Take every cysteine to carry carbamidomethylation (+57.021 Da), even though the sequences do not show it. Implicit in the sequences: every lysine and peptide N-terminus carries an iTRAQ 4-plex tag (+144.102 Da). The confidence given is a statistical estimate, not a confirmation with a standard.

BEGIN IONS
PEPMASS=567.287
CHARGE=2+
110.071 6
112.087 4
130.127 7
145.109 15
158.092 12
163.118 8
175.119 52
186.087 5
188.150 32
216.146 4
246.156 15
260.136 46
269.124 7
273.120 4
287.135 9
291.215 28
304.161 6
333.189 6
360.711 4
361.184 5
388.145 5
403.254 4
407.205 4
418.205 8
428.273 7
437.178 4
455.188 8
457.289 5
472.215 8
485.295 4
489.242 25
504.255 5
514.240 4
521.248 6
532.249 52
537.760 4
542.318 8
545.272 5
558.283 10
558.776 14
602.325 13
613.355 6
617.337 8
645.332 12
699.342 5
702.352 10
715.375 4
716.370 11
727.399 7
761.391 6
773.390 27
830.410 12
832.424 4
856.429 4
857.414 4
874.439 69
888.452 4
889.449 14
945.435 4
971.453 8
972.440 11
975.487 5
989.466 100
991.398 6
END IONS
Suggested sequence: DTGNIGQER - very high, 99%
Modifications: only the fixed ones
Molecular formula: C42[13C]3H76N15[15N]O18
Theoretical neutral mass: 1132.5594 Da
Share of listed intensity explained: 57%
Observed mass: 1132.559 Da
Order taken from the database: none
Fragment annotation:
112.087  immonium R-NH3
145.109  tag ion
158.092  y1-NH3
175.119  y1
186.087  GQ internal
260.136  b1
273.120  TGN internal
287.135  y2-NH3
304.161  y2
333.189  a2
361.184  b2
418.205  b3
472.215  y4-NH3
489.242  y4
504.255  a4
514.240  b4-H2O
532.249  b4
558.283  prec-H2O²⁺
558.776  prec-NH3²⁺
602.325  y5
617.337  a5
645.332  b5
699.342  y6-NH3
702.352  b6
716.370  y6
773.390  y7
830.410  b7
856.429  y8-H2O
857.414  y8-NH3
874.439  y8

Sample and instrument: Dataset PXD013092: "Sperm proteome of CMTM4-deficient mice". Sample source (organism): Mus musculus. Sample conditions: material: sperm; itraq mix: Cmtm4 knockout and wild type. Proteins were digested with trypsin. Instrument for these spectra: Q Exactive.